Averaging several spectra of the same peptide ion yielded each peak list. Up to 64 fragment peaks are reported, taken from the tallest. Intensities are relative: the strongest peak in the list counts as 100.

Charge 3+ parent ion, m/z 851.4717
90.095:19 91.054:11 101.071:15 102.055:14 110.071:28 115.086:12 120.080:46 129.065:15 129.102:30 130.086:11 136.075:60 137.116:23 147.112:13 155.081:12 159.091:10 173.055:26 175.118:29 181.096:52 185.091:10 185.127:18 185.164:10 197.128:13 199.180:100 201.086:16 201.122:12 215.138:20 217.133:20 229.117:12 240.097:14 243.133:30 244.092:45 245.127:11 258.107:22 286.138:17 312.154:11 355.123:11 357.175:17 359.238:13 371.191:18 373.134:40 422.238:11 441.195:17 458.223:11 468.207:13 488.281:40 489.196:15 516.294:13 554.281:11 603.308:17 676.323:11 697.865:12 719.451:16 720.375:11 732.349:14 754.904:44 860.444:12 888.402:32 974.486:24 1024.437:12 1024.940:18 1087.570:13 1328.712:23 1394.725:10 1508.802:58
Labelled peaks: 175.118: y1 +R, 359.238: y3 +LA, 488.281: y4 +E, 603.308: y5 +D, 732.349: y6 +E, 860.444: y7 +K, 974.486: y8 +N, 1087.570: y9 +I, 199.180: a2, 102.055: immonium E
Sequences that fit: {"IIDGAELLIPM(ox)A(me3)GLINKEDELAR": 0.90}
Monoisotopic mass: 2551.3931 Da; Explained intensity: 20%; Protein's organism: Escherichia coli

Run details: The sample under study is from Escherichia coli. Ions fragmented via HCD.